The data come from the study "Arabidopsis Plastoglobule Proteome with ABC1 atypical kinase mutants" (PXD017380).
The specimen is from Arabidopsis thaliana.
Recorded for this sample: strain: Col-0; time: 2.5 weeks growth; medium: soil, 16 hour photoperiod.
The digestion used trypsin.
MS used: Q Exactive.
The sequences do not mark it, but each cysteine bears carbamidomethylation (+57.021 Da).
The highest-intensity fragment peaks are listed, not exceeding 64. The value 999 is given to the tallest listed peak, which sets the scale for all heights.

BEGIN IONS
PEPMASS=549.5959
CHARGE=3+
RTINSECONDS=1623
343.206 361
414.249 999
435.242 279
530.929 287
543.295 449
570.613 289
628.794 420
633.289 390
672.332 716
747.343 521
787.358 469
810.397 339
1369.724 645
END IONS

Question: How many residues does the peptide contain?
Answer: 14 residues.

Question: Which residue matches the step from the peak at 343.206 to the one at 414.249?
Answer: The difference is 71.043, which corresponds to alanine (A), residue mass 71.037.

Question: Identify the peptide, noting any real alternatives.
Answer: KEM[Oxidation]DINLDEEAAPR
Certainty: near certain, 99%

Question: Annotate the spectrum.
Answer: 343.21 y3, 414.25 y4, 543.30 y5, 672.33 y6, 787.36 y7, 633.29 b5, 747.34 b6

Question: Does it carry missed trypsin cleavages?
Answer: 1, C-terminal to K1.

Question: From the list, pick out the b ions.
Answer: b5 and b6.

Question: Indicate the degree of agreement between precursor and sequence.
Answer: The theoretical m/z is 549.5945, which gives an error of +2.5 ppm.

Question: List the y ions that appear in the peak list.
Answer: y3, y4, y5, y6 and y7.